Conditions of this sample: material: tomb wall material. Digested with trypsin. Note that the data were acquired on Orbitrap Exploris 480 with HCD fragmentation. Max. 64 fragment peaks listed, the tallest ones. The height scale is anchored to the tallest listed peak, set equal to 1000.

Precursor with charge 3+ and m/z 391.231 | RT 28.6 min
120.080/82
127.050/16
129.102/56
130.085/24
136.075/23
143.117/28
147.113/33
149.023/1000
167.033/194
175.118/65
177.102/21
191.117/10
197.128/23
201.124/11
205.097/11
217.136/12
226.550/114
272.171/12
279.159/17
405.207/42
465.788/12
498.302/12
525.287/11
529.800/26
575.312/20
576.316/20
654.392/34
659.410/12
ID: LLRDVGITER (confidence 90%)
Mods: none
Chemical formula: C50H90N16O16
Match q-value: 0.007
Observed mass: 1170.671 Da
Marked peaks:
120.080/82 [n/a]
127.050/16 [n/a]
129.102/56 [n/a]
130.085/24 [n/a]
136.075/23 [n/a]
143.117/28 [n/a]
147.113/33 [n/a]
149.023/1000 [n/a]
167.033/194 [n/a]
175.118/65 [y1]
177.102/21 [n/a]
191.117/10 [n/a]
197.128/23 [n/a]
201.124/11 [n/a]
205.097/11 [n/a]
217.136/12 [n/a]
226.550/114 [n/a]
272.171/12 [n/a]
279.159/17 [n/a]
405.207/42 [y3]
465.788/12 [n/a]
498.302/12 [b4]
525.287/11 [n/a]
529.800/26 [y9^2]
575.312/20 [y5]
576.316/20 [n/a]
654.392/34 [b6]
659.410/12 [n/a]